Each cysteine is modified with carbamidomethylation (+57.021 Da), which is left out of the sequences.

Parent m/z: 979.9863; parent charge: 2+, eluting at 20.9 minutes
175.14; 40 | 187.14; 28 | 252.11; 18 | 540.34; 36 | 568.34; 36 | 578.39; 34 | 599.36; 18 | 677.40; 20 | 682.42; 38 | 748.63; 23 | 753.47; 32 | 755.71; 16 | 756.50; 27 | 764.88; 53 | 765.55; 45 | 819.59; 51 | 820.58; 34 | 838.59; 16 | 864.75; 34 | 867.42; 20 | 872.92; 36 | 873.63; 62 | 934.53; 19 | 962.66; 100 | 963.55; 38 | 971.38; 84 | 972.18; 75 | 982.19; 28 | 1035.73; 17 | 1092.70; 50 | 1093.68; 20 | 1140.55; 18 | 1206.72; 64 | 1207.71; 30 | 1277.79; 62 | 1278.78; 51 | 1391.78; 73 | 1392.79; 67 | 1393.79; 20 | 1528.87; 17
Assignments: y1+ at 175.14, a2+ at 187.14, a5+ at 540.34, b5+ at 568.34, y5+ at 578.39, y6+ at 677.40, b6+ at 682.42, y7+ at 748.63, b7+ at 753.47, y15++ at 764.88, y8+ at 819.59, y8+ isotope at 820.58, b8+ at 867.42, y17++ at 872.92, y9+ at 934.53, precursor-H2O++ at 971.38, y10+ at 1035.73, y11+ at 1092.70, y11+ isotope at 1093.68, b11+ at 1140.55, y12+ at 1206.72, y12+ isotope at 1207.71, y13+ at 1277.79, y13+ isotope at 1278.78, y14+ at 1391.78, y14+ isotope at 1392.79, y15+ at 1528.87
Proposed peptide: TISEHNANGTDAAVSSTKR, 99%
Modifications: none | Molecular formula: C78H131N27O32 | Calculated mass: 1957.9453 Da | Share of listed intensity explained: 68% | Cleavages seen: 13 of 18 | Taxon: Trypanosoma brucei | Observed mass: 1957.958 Da | Stretches of unproven order: T1-I2, S3-E4, S15-K18

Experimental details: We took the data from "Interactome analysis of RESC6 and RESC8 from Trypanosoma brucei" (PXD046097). The biological source of the sample is Trypanosoma brucei. Sample conditions: strain: procyclic form 29-13; material: mitochondrial extract; extract: streptavidin pulldown of biotinylated proteins; genotype: RESC8-TurboID, RESC14 RNAi. The protein sample was treated with trypsin for digestion. The mass spectrometer used was Orbitrap Fusion Lumos, with HCD as the fragmentation method. Fragments were measured at unit resolution, so match them within 0.5 m/z.